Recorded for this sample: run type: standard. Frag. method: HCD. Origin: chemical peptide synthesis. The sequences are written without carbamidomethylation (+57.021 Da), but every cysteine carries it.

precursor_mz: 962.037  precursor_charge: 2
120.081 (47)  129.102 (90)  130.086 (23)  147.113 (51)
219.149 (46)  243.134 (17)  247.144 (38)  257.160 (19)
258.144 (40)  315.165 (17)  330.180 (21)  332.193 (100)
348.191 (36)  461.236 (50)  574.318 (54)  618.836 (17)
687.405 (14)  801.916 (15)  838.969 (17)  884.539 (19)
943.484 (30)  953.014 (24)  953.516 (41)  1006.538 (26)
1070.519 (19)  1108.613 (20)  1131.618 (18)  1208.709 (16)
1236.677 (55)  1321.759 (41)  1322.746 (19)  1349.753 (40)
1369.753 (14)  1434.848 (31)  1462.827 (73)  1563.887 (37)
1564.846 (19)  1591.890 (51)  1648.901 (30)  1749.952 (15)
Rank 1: VFTLSGFRTVQILEGQK
Confidence: 99%
Modifications: none | Intensity explained: 83% | Neutral mass: 1922.059 Da
Fragment annotation: 120.081 is F immonium, 129.102 is y1-H2O, 130.086 is y1-NH3, 147.113 is y1, 219.149 is a2, 243.134 is internal LE, 247.144 is b2, 257.160 is y2-H2O, 258.144 is y2-NH3, 315.165 is y3-NH3, 330.180 is b3-H2O, 332.193 is y3, 348.191 is b3, 461.236 is y4, 574.318 is y5, 618.836 is b11^2, 687.405 is y6, 838.969 is y15^2, 953.516 is prec-NH3^2, 1108.613 is b10, 1236.677 is b11, 1321.759 is a12, 1349.753 is b12, 1434.848 is a13, 1462.827 is b13, 1563.887 is a14, 1591.890 is b14, 1648.901 is b15